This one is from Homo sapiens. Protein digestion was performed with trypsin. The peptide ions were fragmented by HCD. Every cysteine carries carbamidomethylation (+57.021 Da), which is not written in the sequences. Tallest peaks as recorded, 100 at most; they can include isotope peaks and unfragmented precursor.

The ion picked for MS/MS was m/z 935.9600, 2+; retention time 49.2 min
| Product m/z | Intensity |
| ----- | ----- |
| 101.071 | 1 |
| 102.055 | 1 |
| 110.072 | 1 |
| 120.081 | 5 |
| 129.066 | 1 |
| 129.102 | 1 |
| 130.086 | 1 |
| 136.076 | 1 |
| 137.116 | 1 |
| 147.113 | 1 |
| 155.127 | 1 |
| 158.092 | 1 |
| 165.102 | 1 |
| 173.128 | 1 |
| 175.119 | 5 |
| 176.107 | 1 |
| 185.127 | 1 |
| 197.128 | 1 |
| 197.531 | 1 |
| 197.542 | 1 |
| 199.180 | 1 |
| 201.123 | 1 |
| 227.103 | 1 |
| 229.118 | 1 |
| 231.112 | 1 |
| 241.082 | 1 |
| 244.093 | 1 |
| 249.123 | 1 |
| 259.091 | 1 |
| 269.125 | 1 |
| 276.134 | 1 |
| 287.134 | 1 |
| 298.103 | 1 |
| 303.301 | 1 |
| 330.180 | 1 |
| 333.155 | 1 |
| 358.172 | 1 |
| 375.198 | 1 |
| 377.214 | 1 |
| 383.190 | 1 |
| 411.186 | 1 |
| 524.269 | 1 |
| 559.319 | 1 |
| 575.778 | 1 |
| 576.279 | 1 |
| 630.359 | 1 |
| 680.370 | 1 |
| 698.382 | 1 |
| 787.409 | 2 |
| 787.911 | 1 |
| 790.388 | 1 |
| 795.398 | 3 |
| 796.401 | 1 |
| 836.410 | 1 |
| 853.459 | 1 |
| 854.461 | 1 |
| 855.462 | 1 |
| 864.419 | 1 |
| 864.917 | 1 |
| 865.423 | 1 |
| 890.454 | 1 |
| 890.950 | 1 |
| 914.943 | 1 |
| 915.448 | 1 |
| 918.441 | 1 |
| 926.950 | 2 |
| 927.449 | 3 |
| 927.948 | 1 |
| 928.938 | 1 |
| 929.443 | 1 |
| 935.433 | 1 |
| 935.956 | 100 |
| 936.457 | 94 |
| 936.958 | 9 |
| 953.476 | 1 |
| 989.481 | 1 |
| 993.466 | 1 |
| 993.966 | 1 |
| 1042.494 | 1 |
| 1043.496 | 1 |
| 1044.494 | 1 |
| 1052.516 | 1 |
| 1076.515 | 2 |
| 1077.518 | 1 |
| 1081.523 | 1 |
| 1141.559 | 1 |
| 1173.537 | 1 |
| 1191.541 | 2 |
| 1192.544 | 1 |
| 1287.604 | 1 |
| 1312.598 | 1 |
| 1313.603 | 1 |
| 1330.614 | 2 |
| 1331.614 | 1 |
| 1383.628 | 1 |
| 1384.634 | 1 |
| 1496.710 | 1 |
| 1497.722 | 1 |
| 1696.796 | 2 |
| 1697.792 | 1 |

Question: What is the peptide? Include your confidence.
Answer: (pyro)-QGELIRDSAQCAAIAER
Match confidence: very high, 99%

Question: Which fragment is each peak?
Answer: 101.07 imm. Q, 102.06 imm. E, 158.09 y1-17, 175.12 y1, 185.13 AI internal, 287.13 y2-17, 298.10 b3, 358.17 y3-17, 375.20 y3, 383.19 a4, 411.19 b4, 524.27 b5, 559.32 y5, 630.36 y6, 680.37 b6, 787.41 y14^2, 787.91 y14^2 M+1, 790.39 y7, 795.40 b7, 796.40 b7 M+1, 864.42 b8-18, 918.44 y8, 926.95 parent-18^2, 927.45 parent-17^2, 927.95 parent-17^2 M+1, 935.96 parent^2, 936.46 parent^2 M+1, 936.96 parent^2 M+2, 953.48 b9, 989.48 y9, 1076.52 y10, 1077.52 y10 M+1, 1081.52 b10, 1173.54 y11-18, 1191.54 y11, 1192.54 y11 M+1, 1312.60 b12, 1313.60 b12 M+1, 1330.61 y12-17, 1331.61 y12-17 M+1, 1383.63 b13, 1384.63 b13 M+1, 1496.71 b14, 1497.72 b14 M+1, 1696.80 b16, 1697.79 b16 M+1